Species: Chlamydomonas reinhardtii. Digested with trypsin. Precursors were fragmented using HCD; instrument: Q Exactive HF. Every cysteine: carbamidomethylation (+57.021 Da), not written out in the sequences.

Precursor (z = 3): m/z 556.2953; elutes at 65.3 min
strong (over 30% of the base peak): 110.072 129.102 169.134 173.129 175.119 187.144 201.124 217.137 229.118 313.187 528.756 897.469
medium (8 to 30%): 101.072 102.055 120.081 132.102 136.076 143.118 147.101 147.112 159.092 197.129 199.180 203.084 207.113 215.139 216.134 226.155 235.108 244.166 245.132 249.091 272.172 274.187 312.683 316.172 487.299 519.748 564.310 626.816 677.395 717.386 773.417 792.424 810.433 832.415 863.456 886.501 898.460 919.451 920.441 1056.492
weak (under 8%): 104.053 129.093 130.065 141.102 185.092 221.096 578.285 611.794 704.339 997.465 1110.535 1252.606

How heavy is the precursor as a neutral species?
1665.864 Da, the result of (m/z minus 1.00728) times 3.

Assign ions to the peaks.
175.119 = y1 | 274.187 = y2 | 717.386 = y7 | 832.415 = y8 | 919.451 = y9 | 1056.492 = y10 | 528.756 = y10(2+) | 578.285 = y11(2+) | 1252.606 = y12 | 626.816 = y12(2+) | 245.132 = b2 | 316.172 = b3 | 519.748 = y10-H2O(2+) | 217.137 = a2 | 102.055 = imm. E | 104.053 = imm. M | 110.072 = imm. H

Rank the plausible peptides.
{"LMAVPVHSDAAATEVR": "highly likely"}

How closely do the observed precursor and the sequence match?
A theoretical m/z of 556.2909 puts the error at +7.9 ppm.